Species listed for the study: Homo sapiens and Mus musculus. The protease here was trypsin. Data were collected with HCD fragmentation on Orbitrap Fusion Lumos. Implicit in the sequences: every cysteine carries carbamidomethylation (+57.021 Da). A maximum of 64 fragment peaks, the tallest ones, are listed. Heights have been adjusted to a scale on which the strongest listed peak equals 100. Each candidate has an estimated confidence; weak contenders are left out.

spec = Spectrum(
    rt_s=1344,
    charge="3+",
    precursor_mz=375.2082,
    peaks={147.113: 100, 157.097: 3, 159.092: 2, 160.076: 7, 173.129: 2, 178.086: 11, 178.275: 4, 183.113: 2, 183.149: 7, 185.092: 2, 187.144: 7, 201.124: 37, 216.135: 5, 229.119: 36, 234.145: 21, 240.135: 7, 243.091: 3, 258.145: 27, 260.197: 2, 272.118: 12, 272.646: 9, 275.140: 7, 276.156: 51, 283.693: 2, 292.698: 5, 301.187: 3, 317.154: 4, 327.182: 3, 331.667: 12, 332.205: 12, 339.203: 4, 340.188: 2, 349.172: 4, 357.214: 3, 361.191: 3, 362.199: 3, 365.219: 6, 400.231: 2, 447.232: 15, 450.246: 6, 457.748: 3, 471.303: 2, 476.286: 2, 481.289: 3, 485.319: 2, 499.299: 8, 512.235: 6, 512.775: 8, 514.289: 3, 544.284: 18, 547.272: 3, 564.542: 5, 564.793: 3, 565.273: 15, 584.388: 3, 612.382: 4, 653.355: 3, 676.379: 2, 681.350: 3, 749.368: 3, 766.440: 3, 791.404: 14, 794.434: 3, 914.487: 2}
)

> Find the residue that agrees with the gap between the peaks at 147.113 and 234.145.
The distance between the peaks is 87.032, which fits the residue mass of serine (S), 87.032.

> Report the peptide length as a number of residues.
Its length is 10 residues.

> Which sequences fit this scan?
1. VGRVSIYDSK: very strong

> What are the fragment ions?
[(147.113, "y1"), (234.145, "y2"), (349.172, "y3"), (512.235, "y4"), (512.775, "y9 2+"), (157.097, "b2"), (499.299, "b5"), (612.382, "b6"), (216.135, "y2-H2O"), (481.289, "b5-H2O"), (471.303, "a5"), (584.388, "a6"), (400.231, "internal GRVS")]

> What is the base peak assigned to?
The ion y1 gives the peak at m/z 147.113; it corresponds to the last residue (K), charge 1+.